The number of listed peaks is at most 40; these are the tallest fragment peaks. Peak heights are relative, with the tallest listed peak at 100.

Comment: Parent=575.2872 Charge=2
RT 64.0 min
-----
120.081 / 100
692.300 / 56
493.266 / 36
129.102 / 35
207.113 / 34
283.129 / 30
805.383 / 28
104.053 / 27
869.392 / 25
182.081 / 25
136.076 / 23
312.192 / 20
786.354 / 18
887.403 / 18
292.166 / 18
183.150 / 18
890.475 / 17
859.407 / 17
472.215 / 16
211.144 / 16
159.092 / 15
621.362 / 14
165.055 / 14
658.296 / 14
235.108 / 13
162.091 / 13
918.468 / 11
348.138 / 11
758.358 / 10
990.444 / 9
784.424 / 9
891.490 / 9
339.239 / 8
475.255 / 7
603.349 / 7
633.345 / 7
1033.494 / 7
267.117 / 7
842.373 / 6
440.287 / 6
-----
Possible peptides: {"FSMYKPITY": "99%"}
Formula: C56H80N10O14S | Monoisotopic mass: 1148.5576 Da | Error: +1.9 ppm | Share of listed intensity explained: 55% | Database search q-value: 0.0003 | Protein: Tubulin polyglutamylase complex subunit 2 (TPGS2, Q68CL5) | Protein positions: 222-230 | Taxon: Homo sapiens | Measured neutral mass: 1148.560 Da
Marked peaks: 104.053 -> immonium M; 120.081 -> immonium F; 136.076 -> immonium Y; 182.081 -> y1; 183.150 -> internal-PI-CO; 207.113 -> a2; 211.144 -> internal-PI; 235.108 -> b2; 283.129 -> y2; 292.166 -> internal-YK; 312.192 -> internal-PIT; 339.239 -> internal-KPI; 348.138 -> b3-H2O; 440.287 -> internal-KPIT; 475.255 -> y4-H2O; 493.266 -> y4; 603.349 -> y5-H2O; 621.362 -> y5; 784.424 -> y6

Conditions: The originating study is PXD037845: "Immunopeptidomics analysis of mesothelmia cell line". Sample species: Homo sapiens. Enzyme field: none; sample not digested. Source instrument: Orbitrap Fusion.